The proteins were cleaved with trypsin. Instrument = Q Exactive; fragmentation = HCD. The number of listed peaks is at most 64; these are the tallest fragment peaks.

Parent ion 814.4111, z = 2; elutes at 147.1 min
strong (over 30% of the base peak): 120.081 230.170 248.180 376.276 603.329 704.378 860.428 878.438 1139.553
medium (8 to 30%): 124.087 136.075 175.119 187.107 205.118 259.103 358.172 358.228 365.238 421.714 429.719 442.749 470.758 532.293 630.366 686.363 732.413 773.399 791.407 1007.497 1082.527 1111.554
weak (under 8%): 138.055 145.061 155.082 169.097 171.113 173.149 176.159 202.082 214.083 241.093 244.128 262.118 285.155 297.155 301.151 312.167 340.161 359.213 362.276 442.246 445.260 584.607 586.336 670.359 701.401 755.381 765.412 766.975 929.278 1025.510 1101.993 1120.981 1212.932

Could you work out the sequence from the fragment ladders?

Neutral mass 1626.808 Da (precursor m/z 814.4111, 2+).

Beginning at a proton (1.007), read the b ions from the N-terminus:
b1 358.228: +357.221 = Q with the terminal +229.16
b2 445.260: +87.032 = S
b3 532.293: +87.033 = S
b4 603.329: +71.036 = A
b5 704.378: +101.049 = T
b6 791.407: +87.029 = S
b7 878.438: +87.031 = S
b8 1025.510: +147.072 = F
b9 1082.527: +57.017 = G
b10 1139.553: +57.026 = G
Going from the last b ion to the whole peptide (MH+ minus water): 470.25 = residues not identified by this step

Putting the steps together: (+229.16)-QSSATSSFGG(470.25 Da). This is not a full sequence.

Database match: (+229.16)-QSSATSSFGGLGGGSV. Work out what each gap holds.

470.25 = LGGGSV (calculated 470.249)
The whole peptide comes to 1626.805 Da, against 1626.808 measured.

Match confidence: almost certain, 99%
Assignments:
ion	m/z
imm(F)	120.081
GS internal	145.061
GL internal	171.113
y2-H2O+	187.107
GGS internal	202.082
y2+	205.118
tag ion	230.170
y3-H2O+	244.128
GGGS internal	259.103
FGG internal	262.118
GGLG internal	285.155
y4-H2O+	301.151
y5-H2O+	358.172
b1+	358.228
b2+	445.260
b3+	532.293
b4+	603.329
b5-H2O+	686.363
b5+	704.378
b6-H2O+	773.399
b6+	791.407
b7-H2O+	860.428
b7+	878.438
b8-H2O+	1007.497
b8+	1025.510
b9+	1082.527
a10+	1111.554
b10+	1139.553